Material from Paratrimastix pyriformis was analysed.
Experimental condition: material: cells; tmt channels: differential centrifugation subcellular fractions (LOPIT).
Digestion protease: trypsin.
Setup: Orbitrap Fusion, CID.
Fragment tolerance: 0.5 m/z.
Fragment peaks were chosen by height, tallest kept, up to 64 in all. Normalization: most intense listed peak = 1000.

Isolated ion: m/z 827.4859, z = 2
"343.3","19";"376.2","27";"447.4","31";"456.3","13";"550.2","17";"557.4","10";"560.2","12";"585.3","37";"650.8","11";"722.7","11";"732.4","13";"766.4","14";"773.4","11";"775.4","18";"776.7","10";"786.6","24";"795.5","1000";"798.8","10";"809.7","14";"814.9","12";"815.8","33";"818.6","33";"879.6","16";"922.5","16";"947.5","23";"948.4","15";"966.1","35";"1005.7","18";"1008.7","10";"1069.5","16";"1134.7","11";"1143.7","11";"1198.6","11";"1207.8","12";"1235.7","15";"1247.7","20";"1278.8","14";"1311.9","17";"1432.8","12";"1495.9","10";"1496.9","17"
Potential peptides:
1. [+229.1629]-ILEM[+15.9949]FSQIAK[+229.1629], probability 99%
Modified residues: a TMT 6/10/11-plex tag on the N-terminus, oxidation on M4 and a TMT 6/10/11-plex tag on K10
Molecular formula: C70[13C]8H130N14[15N]2O20S
Precursor error: -0.3 ppm
Bond coverage: 3 of 9
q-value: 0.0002
Protein: Endoplasmin (PAPYR_2601, A0ABQ8UPP2)
Location: 459-468
Taxon: Paratrimastix pyriformis
Order taken from the database: I1-E3, M4-I8
Peak annotations:
585.3: b3+
818.6: precursor-H2O++
447.4: y2+
376.2: y1+